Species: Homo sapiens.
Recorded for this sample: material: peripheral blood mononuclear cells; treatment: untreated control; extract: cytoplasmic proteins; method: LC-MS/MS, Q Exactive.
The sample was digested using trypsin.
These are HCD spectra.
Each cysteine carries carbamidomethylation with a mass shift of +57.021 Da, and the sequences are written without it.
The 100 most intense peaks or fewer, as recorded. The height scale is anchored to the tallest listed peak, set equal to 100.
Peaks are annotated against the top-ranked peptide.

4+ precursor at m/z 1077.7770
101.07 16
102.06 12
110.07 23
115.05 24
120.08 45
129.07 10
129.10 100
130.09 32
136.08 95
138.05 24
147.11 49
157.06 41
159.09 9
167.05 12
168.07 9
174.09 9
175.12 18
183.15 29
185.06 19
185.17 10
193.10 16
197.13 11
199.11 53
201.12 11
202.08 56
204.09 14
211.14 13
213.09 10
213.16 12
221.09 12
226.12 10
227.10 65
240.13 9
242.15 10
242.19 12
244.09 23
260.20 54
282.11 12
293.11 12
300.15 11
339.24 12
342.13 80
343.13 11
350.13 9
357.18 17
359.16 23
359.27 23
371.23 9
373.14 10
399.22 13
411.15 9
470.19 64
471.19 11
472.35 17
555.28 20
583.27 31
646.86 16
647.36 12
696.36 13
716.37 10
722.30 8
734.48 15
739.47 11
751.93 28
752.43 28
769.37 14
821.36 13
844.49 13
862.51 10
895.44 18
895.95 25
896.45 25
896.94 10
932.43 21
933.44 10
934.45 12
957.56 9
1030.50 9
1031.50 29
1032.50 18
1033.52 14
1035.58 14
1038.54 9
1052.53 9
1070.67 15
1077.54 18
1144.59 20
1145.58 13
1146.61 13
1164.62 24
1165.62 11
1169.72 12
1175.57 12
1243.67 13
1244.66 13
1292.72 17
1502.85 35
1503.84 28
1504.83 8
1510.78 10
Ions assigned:
147.11,y1
260.20,y2
359.27,y3
472.35,y4
734.48,y6
1035.58,y9
1164.62,y10
1292.72,y11
646.86,y11 2+
1502.85,y13
751.93,y13 2+
202.08,b2
129.10,y1-H2O
130.09,y1-NH3
242.19,y2-H2O
1146.61,y10-H2O
185.06,b2-NH3
282.11,b3-NH3
411.15,b4-NH3
174.09,a2
339.24,internal PIK
342.13,internal PED
350.13,internal GYE
357.18,internal DQI
359.16,internal QTE
371.23,internal IKE
373.14,internal EDQ
470.19,internal PEDQ
583.27,internal PEDQI
696.36,internal PEDQIL
101.07,immonium Q
102.06,immonium E
120.08,immonium F
136.08,immonium Y
343.13,internal PED 13C
471.19,internal PEDQ 13C
647.36,y11 2+ 13C
752.43,y13 2+ 13C
1165.62,y10 13C
1503.84,y13 13C
Peptide: SNPEDQILYQTERYNEETFGYEVPIKEEGDYVLVLK, probability 0.90
PTMs: none | Mass error: -0.2 ppm | Explained intensity: 53% | Backbone bonds with an ion: 10 of 35 | Protein: Malectin (MLEC, Q14165) | Taxon: Homo sapiens | Measured neutral mass: 4307.079 Da